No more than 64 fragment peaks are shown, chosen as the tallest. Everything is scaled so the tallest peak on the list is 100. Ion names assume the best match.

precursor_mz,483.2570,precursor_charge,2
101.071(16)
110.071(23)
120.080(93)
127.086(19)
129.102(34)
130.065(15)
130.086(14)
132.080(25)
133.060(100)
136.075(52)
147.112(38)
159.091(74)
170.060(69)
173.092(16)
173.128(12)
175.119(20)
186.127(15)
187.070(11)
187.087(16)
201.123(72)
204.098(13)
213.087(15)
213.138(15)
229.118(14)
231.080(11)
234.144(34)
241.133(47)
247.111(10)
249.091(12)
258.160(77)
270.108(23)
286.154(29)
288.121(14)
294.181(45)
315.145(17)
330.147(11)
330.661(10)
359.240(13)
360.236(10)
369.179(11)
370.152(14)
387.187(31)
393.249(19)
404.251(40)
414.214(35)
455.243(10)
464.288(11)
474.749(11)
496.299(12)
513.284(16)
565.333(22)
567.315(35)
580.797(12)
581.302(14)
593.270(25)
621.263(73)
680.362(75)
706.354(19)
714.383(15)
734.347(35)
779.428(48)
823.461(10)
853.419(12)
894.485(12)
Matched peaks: y1 +K (147.112), y2 +F (294.181), y3 +V (393.249), y4 +A (464.288), y5 +T (565.333), y6 +D (680.362), y7 +V (779.428), b2 +WV (286.154), y1-18 (129.102), y1-17 (130.086), a2 (258.160), parent-17(2+) (474.749), DTA-18 internal (270.108), DTA internal (288.121), VDTA internal (387.187), immonium F (120.080), immonium W (159.091)
Shortlist: {"WVDTAVFK": 0.99}
Mods: none
Theoretical neutral mass: 964.5018 Da
Precursor mass error: -2.5 ppm
Cleavages seen: 7 of 7
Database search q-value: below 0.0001
Protein's organism: Saccharomyces cerevisiae
Probably co-isolated: YRDGELFYGLSK (3+), giving y2 (234.144), y4 (404.251), y5 (567.315), b5 (621.263), y6 (714.383), b6 (734.347)

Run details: The sample was sourced from Saccharomyces cerevisiae. Experimental condition: method: Orbitrap Fusion Lumos, C-terminal FLAG tag dataset. Protease for the digest: trypsin.